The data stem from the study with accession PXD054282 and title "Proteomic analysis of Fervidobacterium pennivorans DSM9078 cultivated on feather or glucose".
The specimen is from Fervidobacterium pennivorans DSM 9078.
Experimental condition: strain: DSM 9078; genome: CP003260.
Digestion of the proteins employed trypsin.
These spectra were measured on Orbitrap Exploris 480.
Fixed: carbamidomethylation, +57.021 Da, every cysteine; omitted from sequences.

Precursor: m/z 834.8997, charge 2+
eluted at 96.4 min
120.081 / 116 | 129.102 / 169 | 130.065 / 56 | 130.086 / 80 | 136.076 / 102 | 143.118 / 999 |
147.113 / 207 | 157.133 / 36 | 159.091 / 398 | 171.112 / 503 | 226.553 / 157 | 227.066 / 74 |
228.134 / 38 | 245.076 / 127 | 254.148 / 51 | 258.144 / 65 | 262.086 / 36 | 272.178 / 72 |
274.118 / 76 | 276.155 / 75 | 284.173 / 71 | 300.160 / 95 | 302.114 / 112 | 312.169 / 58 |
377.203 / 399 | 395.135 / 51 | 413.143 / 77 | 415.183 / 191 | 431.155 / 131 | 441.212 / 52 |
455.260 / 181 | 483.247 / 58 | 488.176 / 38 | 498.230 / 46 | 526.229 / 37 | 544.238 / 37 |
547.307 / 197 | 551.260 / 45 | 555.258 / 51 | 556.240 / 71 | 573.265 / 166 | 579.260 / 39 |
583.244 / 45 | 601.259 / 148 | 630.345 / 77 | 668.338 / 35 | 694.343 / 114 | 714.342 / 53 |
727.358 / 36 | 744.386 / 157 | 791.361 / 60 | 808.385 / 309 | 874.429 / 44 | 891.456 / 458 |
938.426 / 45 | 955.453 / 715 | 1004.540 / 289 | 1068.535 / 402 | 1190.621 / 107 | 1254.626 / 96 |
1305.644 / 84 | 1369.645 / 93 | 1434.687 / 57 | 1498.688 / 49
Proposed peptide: GIEDWLFNM[Oxidation]GITEK [weak, 50%]; or GIEDWLFNM[Oxidation]GLTEK [weak, 50%]
Mass alone cannot separate the I and L versions.
Neutral mass: 1667.785 Da
Assignments under the best match:
m/z 147.11: y1
m/z 276.16: y2
m/z 377.20: y3
m/z 547.31: y5
m/z 694.34: y6
m/z 808.39: y7
m/z 955.45: y8
m/z 1068.54: y9
m/z 1254.63: y10
m/z 1369.65: y11
m/z 1498.69: y12
m/z 171.11: b2
m/z 415.18: b4
m/z 601.26: b5
m/z 714.34: b6
m/z 129.10: y1-H2O
m/z 130.09: y1-NH3
m/z 258.14: y2-H2O
m/z 630.35: y6-CH4SO
m/z 744.39: y7-CH4SO
m/z 791.36: y7-NH3
m/z 891.46: y8-CH4SO
m/z 938.43: y8-NH3
m/z 1004.54: y9-CH4SO
m/z 1190.62: y10-CH4SO
m/z 1305.64: y11-CH4SO
m/z 1434.69: y12-CH4SO
m/z 583.24: b5-H2O
m/z 143.12: a2
m/z 573.27: a5
m/z 227.07: int. ED-H2O
m/z 245.08: int. ED
m/z 262.09: int. NM[Oxidation]
m/z 274.12: int. DW-CO
m/z 302.11: int. DW
m/z 413.14: int. EDW-H2O
m/z 431.16: int. EDW
m/z 544.24: int. IEDW
m/z 120.08: F immonium
m/z 159.09: W immonium